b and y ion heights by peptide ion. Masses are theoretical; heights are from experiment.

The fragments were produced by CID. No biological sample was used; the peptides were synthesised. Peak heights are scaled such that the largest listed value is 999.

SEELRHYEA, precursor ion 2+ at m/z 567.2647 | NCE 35
217.082/49 <b2>
219.098/11 <y2>
260.114/1 <y4 2+>
308.158/1 <b5 2+>
338.164/3 <y5 2+>
346.124/35 <b3>
376.688/44 <b6 2+>
382.161/49 <y3>
394.706/16 <y6 2+>
458.220/241 <b7 2+>
459.209/111 <b4>
459.227/111 <y7 2+>
519.220/52 <y4>
522.741/999 <b8 2+>
615.310/75 <b5>
675.321/71 <y5>
752.369/242 <b6>
788.405/67 <y6>
915.432/92 <b7>
917.448/67 <y7>
1044.474/1 <b8>
1046.490/1 <y8>

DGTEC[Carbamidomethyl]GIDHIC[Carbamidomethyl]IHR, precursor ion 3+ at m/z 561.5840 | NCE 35
173.056/5 <b2>
175.119/13 <y1>
213.135/17 <y3 2+>
274.103/34 <b3>
293.150/3 <y4 2+>
312.178/14 <y2>
403.146/21 <b4>
425.262/22 <y3>
475.735/113 <y7 2+>
532.277/40 <y8 2+>
549.730/999 <b10 2+>
560.788/6 <y9 2+>
585.293/83 <y4>
629.745/3 <b11 2+>
640.803/406 <y10 2+>
686.287/2 <b12 2+>
698.377/40 <y5>
705.324/490 <y11 2+>
733.282/9 <b7>
754.816/21 <b13 2+>
755.848/100 <y12 2+>
784.359/6 <y13 2+>
835.436/12 <y6>
848.309/6 <b8>
950.463/7 <y7>
985.368/4 <b9>
1063.547/1 <y8>
1098.452/1 <b10>
1120.568/1 <y9>
1258.483/1 <b11>
1371.567/1 <b12>

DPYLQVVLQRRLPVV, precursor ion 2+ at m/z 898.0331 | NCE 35
314.207/2 <y3>
376.150/3 <b3>
427.292/1 <y4>
489.234/2 <b4>
490.822/1 <y8 2+>
540.356/1 <y9 2+>
583.393/5 <y5>
589.890/1 <y10 2+>
606.840/1 <b10 2+>
617.293/2 <b5>
653.919/2 <y11 2+>
684.891/7 <b11 2+>
710.462/3 <y12 2+>
716.361/4 <b6>
739.494/2 <y6>
741.433/5 <b12 2+>
791.993/12 <y13 2+>
815.430/4 <b7>
840.520/999 <y14 2+>
867.552/5 <y7>
928.514/1 <b8>
980.636/2 <y8>
1056.572/1 <b9>
1079.705/1 <y9>
1178.773/1 <y10>
1212.674/2 <b10>
1306.832/1 <y11>
1368.775/1 <b11>
1419.916/1 <y12>

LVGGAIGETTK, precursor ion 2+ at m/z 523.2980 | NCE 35
147.113/1 <y1>
213.160/223 <b2>
248.160/7 <y2>
270.181/18 <b3>
324.682/2 <y6 2+>
327.203/12 <b4>
349.208/26 <y3>
360.200/2 <y7 2+>
388.711/1 <y8 2+>
398.240/84 <b5>
417.222/20 <y9 2+>
466.756/63 <y10 2+>
478.251/28 <y4>
511.324/133 <b6>
535.272/251 <y5>
568.345/16 <b7>
648.356/175 <y6>
697.388/16 <b8>
719.393/42 <y7>
776.415/52 <y8>
798.436/7 <b9>
833.436/999 <y9>
899.483/11 <b10>
932.505/31 <y10>

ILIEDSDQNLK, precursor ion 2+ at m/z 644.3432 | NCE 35
227.175/254 <b2>
260.197/20 <y2>
309.166/1 <y5 2+>
340.259/105 <b3>
352.682/1 <y6 2+>
374.240/54 <y3>
410.196/1 <y7 2+>
469.302/106 <b4>
474.717/7 <y8 2+>
502.298/65 <y4>
531.259/607 <y9 2+>
584.329/95 <b5>
587.801/102 <y10 2+>
617.325/102 <y5>
671.361/26 <b6>
704.357/208 <y6>
786.388/62 <b7>
819.384/552 <y7>
914.447/47 <b8>
948.427/749 <y8>
1028.490/38 <b9>
1061.511/999 <y9>
1141.573/92 <b10>
1174.595/38 <y10>

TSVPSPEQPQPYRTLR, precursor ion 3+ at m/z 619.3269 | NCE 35
175.119/1 <y1>
189.087/2 <b2>
195.129/1 <y3 2+>
273.180/1 <y4 2+>
288.155/20 <b3>
288.203/20 <y2>
385.208/1 <b4>
389.251/1 <y3>
403.238/1 <y6 2+>
467.267/1 <y7 2+>
472.240/3 <b5>
515.793/1 <y8 2+>
545.352/1 <y4>
569.293/2 <b6>
579.823/5 <y9 2+>
692.870/31 <y11 2+>
698.336/2 <b7>
708.415/1 <y5>
736.386/15 <y12 2+>
784.889/999 <b14 2+>
784.913/999 <y13 2+>
805.468/1 <y6>
826.394/2 <b8>
834.447/51 <y14 2+>
841.431/1 <b15 2+>
877.963/3 <y15 2+>
1051.505/1 <b10>
1148.558/1 <b11>

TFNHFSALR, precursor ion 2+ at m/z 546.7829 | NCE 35
175.119/64 <y1>
223.640/1 <y4 2+>
249.123/124 <b2>
288.203/38 <y2>
297.174/11 <y5 2+>
324.150/5 <b5 2+>
359.240/82 <y3>
363.166/28 <b3>
365.703/255 <y6 2+>
367.666/1 <b6 2+>
403.185/2 <b7 2+>
422.725/999 <y7 2+>
446.272/587 <y4>
459.727/3 <b8 2+>
496.259/228 <y8 2+>
500.225/207 <b4>
593.341/977 <y5>
647.294/218 <b5>
730.399/679 <y6>
734.326/51 <b6>
805.363/44 <b7>
844.442/639 <y7>
918.447/107 <b8>
991.511/5 <y8>

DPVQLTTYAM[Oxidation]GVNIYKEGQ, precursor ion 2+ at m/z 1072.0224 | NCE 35
312.155/20 <b3>
333.140/39 <y3>
440.214/120 <b4>
461.235/477 <y4>
504.261/10 <y9 2+>
553.298/282 <b5>
577.779/3 <y10 2+>
613.298/5 <y11 2+>
624.299/760 <y5>
654.346/194 <b6>
694.829/18 <y12 2+>
737.383/390 <y6>
745.353/6 <y13 2+>
755.393/122 <b7>
851.426/999 <y7>
852.419/448 <y15 2+>
905.956/68 <b16 2+>
918.457/405 <b8>
950.494/120 <y8>
965.983/47 <y17 2+>
970.477/807 <b17 2+>
989.494/376 <b9>
998.988/772 <b18 2+>
1007.516/556 <y9>
1014.509/955 <y18 2+>
1136.529/250 <b10>
1154.551/422 <y10>
1193.551/82 <b11>
1225.588/717 <y11>
1292.619/627 <b12>
1388.651/445 <y12>
1406.662/156 <b13>
1489.699/310 <y13>
1519.746/614 <b14>
1590.747/331 <y14>
1682.809/322 <b15>
1703.831/150 <y15>
1810.904/111 <b16>
1831.890/44 <y16>
1930.958/4 <y17>
1939.947/26 <b17>
1996.969/33 <b18>

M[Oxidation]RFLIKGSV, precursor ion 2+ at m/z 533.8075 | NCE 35
205.118/48 <y2>
252.163/4 <y5 2+>
262.140/51 <y3>
282.652/8 <b4 2+>
304.144/22 <b2>
339.194/6 <b5 2+>
382.239/8 <y7 2+>
390.235/383 <y4>
403.241/23 <b6 2+>
431.752/205 <b7 2+>
451.212/25 <b3>
460.290/17 <y8 2+>
475.268/348 <b8 2+>
503.319/103 <y5>
564.296/178 <b4>
616.403/17 <y6>
677.380/999 <b5>
763.471/43 <y7>
805.475/335 <b6>
862.497/50 <b7>
919.572/2 <y8>
949.529/12 <b8>

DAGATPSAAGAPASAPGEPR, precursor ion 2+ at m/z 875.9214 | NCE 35
244.093/1 <b3>
272.172/138 <y2>
315.130/18 <b4>
401.214/16 <y3>
416.178/163 <b5>
458.236/14 <y4>
505.257/1 <y11 2+>
513.230/8 <b6>
555.289/854 <y5>
576.294/5 <y13 2+>
600.262/21 <b7>
619.810/4 <y14 2+>
626.326/184 <y6>
668.336/974 <y15 2+>
671.299/106 <b8>
713.358/137 <y7>
718.860/362 <y16 2+>
742.337/179 <b9>
754.379/15 <y17 2+>
782.889/94 <y18 2+>
784.395/34 <y8>
799.358/62 <b10>
818.408/22 <y19 2+>
870.395/1 <b11>
881.448/851 <y9>
952.485/178 <y10>
967.448/11 <b12>
1009.506/719 <y11>
1038.485/75 <b13>
1080.543/447 <y12>
1125.517/77 <b14>
1151.580/120 <y13>
1196.554/442 <b15>
1238.612/56 <y14>
1293.607/15 <b16>
1335.665/999 <y15>
1350.628/13 <b17>
1436.713/58 <y16>
1479.671/193 <b18>
1507.750/1 <y17>
1564.771/2 <y18>
1576.724/4 <b19>

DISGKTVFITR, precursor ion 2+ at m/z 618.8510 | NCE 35
175.119/5 <y1>
229.118/76 <b2>
251.137/1 <b5 2+>
276.167/47 <y2>
316.150/34 <b3>
368.721/3 <y6 2+>
373.172/24 <b4>
389.251/77 <y3>
432.769/59 <y7 2+>
461.279/91 <y8 2+>
481.271/3 <b9 2+>
501.267/41 <b5>
504.795/999 <y9 2+>
531.795/5 <b10 2+>
536.319/272 <y4>
561.338/652 <y10 2+>
602.314/98 <b6>
635.388/236 <y5>
701.383/40 <b7>
736.435/757 <y6>
848.451/18 <b8>
864.530/90 <y7>
921.552/146 <y8>
961.535/29 <b9>
1008.584/231 <y9>
1062.583/17 <b10>